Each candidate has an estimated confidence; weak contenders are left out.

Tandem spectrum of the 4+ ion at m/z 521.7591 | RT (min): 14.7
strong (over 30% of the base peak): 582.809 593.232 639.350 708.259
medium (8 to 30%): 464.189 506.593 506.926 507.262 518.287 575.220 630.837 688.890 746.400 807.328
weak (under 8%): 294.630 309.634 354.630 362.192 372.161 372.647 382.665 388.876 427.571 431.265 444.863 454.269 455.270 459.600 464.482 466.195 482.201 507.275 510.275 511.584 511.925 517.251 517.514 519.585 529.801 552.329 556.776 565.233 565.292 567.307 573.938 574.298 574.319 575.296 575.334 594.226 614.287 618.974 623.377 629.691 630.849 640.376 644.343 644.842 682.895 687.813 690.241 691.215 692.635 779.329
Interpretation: (-17.03)-QTHNEDVLEYKRRNGLE, 90%
Chemical formula: C88H138N28O31
Calculated monoisotopic mass: 2083.0083 Da
Mass error: -0.5 ppm
Matched intensity: 67%
Cleavages seen: 6 of 16
Species: Mus musculus
Residues the ladder does not order: Q1-N4, Y10-E17
Marked peaks: 518.287 y8++, 582.809 y9++, 388.876 y9+++, 639.350 y10++, 688.890 y11++, 459.600 y11+++, 746.400 y12++, 464.189 b4+, 593.232 b5+, 708.259 b6+, 354.630 b6++, 807.328 b7+, 574.298 y9-NH3++, 630.837 y10-NH3++, 575.220 b5-H2O+, 690.241 b6-H2O+, 565.233 a5+, 779.329 a7+, 517.251 parent-H2O++++, 482.201 THNE internal

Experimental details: This one is from Mus musculus. The spectra come from peptides that were not subjected to protease digestion. Note that the instrument was timsTOF HT.